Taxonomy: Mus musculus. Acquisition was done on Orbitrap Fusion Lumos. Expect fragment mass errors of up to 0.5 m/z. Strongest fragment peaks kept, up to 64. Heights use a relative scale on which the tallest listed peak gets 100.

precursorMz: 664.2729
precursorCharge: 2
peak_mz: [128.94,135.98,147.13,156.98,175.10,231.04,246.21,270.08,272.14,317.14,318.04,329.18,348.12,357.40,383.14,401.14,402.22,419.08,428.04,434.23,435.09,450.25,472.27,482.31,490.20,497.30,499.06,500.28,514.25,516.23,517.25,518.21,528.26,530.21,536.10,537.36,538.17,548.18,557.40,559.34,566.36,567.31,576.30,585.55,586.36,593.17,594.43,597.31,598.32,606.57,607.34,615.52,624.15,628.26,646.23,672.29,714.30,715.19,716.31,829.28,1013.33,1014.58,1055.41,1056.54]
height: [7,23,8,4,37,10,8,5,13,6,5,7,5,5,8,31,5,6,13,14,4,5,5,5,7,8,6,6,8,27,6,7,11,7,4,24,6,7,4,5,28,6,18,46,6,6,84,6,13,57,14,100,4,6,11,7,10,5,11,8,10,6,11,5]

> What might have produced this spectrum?
REDDAES[Phospho]GGRR (prob. 0.99)

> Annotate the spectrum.
y1 175.10
b3-H2O 383.14
b3 401.14
b3 iso1 402.22
b9-H3PO4²⁺ 450.25
y5-H3PO4 514.25
b4 516.23
b4 iso1 517.25
b10-H3PO4²⁺ 528.26
y10-H3PO4²⁺ 537.36
a5 559.34
precursor-H3PO4²⁺ 615.52
y7-H3PO4 714.30
y7-H3PO4 iso1 715.19
b6 716.31
y8-H3PO4 829.28
b10-H3PO4 1055.41
b10-H3PO4 iso1 1056.54

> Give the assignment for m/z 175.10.
For m/z 175.10, the assignment is y1: the last residue (R), charge 1+.

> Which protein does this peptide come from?
Band 4.1-like protein 1 (Epb41l1, Q9Z2H5), residues 455 to 465.

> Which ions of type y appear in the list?
y1.

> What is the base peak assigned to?
m/z 615.52 is assigned as precursor-H3PO4²⁺, that is, the whole peptide after loss of phosphoric acid.